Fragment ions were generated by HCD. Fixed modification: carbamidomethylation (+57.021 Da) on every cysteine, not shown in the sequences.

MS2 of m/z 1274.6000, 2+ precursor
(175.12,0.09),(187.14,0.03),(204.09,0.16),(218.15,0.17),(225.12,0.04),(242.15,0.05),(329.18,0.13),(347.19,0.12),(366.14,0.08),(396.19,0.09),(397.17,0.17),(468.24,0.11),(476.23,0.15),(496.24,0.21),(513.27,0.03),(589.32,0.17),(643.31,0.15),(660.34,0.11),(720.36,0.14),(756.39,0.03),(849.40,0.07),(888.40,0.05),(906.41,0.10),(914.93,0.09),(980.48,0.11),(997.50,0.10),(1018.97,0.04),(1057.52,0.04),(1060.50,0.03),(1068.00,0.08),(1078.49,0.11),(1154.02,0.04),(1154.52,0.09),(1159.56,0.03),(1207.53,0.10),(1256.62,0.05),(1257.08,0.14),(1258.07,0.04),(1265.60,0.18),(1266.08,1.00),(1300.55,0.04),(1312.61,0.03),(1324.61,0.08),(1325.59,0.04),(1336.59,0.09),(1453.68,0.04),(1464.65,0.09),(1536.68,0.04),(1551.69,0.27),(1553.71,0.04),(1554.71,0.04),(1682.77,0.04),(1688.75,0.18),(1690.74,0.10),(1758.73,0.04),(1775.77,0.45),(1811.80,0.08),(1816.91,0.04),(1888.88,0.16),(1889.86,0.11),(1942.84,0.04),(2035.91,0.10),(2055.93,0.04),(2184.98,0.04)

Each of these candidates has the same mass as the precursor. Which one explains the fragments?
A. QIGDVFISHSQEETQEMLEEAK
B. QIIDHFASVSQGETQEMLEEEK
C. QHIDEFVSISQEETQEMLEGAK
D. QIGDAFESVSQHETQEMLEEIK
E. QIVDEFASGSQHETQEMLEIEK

A, i.e. QIGDVFISHSQEETQEMLEEAK.

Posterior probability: 99%
What each peak is: 218.15 = y2; 225.12 = b2-NH3; 242.15 = b2; 329.18 = y3-H2O; 347.19 = y3; 396.19 = b4-H2O; 397.17 = b4-NH3; 476.23 = y4; 496.24 = b5-NH3; 513.27 = b5; 589.32 = y5; 643.31 = b6-NH3; 660.34 = b6; 720.36 = y6; 756.39 = b7-NH3; 849.40 = y7; 888.40 = y15²⁺; 906.41 = b16-NH3²⁺; 914.93 = b16²⁺; 980.48 = b9-NH3; 997.50 = b9; 1060.50 = y9-H2O; 1068.00 = y18²⁺; 1154.02 = y20²⁺; 1154.52 = y20²⁺ isotope; 1207.53 = y10; 1265.60 = prec-H2O²⁺; 1266.08 = prec-NH3²⁺; 1324.61 = b12-NH3; 1336.59 = y11; 1453.68 = b13-NH3; 1464.65 = y12; 1551.69 = y13; 1553.71 = b14-H2O; 1554.71 = b14-NH3; 1682.77 = b15-NH3; 1688.75 = y14; 1758.73 = y15-NH3; 1775.77 = y15; 1811.80 = b16-NH3; 1888.88 = y16; 1942.84 = b17-NH3; 2035.91 = y17; 2055.93 = b18-NH3; 2184.98 = b19-NH3